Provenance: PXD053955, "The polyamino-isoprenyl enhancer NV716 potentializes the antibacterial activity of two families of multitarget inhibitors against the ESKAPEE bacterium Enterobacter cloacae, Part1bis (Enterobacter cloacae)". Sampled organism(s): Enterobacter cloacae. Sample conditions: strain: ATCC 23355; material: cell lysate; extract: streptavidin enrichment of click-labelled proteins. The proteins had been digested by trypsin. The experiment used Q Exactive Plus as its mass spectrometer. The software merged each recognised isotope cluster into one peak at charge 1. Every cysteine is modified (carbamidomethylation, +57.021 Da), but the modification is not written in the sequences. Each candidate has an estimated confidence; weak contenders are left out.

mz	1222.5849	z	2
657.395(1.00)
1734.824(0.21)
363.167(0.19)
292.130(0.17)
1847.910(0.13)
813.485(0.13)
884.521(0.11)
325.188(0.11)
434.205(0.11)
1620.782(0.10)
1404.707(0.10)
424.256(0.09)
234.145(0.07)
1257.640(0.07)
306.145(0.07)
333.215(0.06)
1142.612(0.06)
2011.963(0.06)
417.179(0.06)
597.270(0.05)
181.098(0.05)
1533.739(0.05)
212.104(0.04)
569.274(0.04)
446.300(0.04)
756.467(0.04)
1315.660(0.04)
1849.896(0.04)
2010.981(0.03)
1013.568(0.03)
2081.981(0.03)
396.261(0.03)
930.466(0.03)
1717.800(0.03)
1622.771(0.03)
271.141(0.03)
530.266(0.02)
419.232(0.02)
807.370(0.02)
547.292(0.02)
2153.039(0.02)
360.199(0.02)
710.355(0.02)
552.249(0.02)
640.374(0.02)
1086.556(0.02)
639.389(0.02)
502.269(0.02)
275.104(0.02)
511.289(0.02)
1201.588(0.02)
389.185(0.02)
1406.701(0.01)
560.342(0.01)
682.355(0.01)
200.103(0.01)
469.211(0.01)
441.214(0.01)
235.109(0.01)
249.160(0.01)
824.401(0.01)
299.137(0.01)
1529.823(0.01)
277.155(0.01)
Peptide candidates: {"YQAAYLNSEFDEEAGVPNLVSK": "99%"}
PTMs: none
Molecular formula: C109H162N26O38
Monoisotopic mass: 2443.1543 Da
Share of listed intensity explained: 87%
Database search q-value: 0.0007
Order not fixed by the main ion series: Y1-Q2, S21-K22
Ion assignments: 234.145 -> y2, 333.215 -> y3, 446.300 -> y4, 560.342 -> y5, 657.395 -> y6, 756.467 -> y7, 813.485 -> y8, 884.521 -> y9, 1013.568 -> y10, 1142.612 -> y11, 1257.640 -> y12, 1404.707 -> y13, 1533.739 -> y14, 1620.782 -> y15, 1734.824 -> y16, 1847.910 -> y17, 2010.981 -> y18, 2153.039 -> y20, 292.130 -> b2, 363.167 -> b3, 434.205 -> b4, 597.270 -> b5, 710.355 -> b6, 824.401 -> b7, 639.389 -> y6-H2O, 640.374 -> y6-NH3, 1717.800 -> y16-NH3, 275.104 -> b2-NH3, 417.179 -> b4-NH3, 807.370 -> b7-NH3, 569.274 -> a5, 682.355 -> a6, 200.103 -> int(QA), 212.104 -> int(PN), 235.109 -> int(AY), 249.160 -> int(YL-CO), 271.141 -> int(QAA), 277.155 -> int(YL), 306.145 -> int(AAY), 325.188 -> int(PNL), 419.232 -> int(AAYL), 424.256 -> int(VPNL), 511.289 -> int(PNLVS)